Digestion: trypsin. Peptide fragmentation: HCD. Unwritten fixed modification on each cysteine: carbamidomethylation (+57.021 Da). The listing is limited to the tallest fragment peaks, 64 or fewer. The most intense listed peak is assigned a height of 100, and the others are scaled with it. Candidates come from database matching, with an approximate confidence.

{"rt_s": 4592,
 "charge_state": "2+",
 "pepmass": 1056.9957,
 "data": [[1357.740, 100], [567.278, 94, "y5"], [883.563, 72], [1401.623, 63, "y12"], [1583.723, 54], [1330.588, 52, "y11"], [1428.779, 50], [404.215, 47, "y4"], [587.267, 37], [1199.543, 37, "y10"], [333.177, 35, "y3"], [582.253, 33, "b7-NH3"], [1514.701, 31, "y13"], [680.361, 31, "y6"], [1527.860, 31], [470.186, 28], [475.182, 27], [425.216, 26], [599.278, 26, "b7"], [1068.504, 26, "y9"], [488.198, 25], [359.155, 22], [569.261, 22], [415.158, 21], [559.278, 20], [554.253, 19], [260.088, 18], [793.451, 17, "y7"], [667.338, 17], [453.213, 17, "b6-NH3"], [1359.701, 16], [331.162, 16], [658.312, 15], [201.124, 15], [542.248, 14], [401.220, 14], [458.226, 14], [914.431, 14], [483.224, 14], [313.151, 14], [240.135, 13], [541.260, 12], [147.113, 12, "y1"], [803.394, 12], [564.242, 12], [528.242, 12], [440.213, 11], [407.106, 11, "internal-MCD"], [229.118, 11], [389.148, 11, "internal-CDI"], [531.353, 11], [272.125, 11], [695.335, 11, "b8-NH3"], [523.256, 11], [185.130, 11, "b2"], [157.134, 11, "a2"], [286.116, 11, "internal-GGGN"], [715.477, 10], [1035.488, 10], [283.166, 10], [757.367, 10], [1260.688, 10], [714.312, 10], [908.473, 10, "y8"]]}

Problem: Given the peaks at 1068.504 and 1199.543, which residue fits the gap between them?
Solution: Spacing 131.039 -> methionine (M), residue mass 131.040.

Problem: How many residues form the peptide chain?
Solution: It contains 20 residues.

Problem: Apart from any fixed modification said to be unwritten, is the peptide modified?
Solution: Nope.

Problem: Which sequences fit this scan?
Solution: ALGGGNELAMMCDIIYAGEK, 0.99

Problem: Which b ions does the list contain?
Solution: b2 and b7.

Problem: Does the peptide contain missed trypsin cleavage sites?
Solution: None present.

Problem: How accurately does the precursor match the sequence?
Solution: With a calculated m/z of 1056.9918, the error comes to +3.7 ppm.

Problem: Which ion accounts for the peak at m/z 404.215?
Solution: For m/z 404.215, the assignment is y4: the last 4 residues (AGEK), charge 1+.